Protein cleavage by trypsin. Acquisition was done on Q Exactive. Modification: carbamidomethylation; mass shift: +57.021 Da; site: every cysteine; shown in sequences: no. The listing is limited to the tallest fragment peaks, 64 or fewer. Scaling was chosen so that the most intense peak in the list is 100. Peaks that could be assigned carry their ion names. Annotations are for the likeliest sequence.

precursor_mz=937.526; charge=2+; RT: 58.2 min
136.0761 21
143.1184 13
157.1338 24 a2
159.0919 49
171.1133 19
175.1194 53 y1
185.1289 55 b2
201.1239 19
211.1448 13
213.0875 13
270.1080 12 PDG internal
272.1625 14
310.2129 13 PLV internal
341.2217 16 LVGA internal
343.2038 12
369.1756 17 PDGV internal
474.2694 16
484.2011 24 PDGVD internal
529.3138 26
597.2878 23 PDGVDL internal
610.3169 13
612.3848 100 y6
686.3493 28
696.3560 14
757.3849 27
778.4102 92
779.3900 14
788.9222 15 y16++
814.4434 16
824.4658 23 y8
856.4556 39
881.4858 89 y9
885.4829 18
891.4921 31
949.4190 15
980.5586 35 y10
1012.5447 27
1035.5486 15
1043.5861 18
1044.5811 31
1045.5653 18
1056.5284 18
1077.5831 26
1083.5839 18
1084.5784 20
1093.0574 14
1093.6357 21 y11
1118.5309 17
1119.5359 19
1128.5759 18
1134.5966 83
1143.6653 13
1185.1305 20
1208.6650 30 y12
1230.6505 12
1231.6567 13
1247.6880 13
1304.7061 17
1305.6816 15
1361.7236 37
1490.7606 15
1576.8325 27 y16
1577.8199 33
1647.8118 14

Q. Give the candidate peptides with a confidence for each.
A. {"ALLPDGVDLVGPDPLVGAR": "firm"}
Further peaks fit a co-eluting peptide: AFAHTAAYDVAVSSWFAGVVAPDEVAR (3+), giving y4 474.2694, y6 686.3493, y7 757.3849, y8 856.4556, y10 1012.5447, y11 1083.5839, b11 1118.5309, y12 1230.6505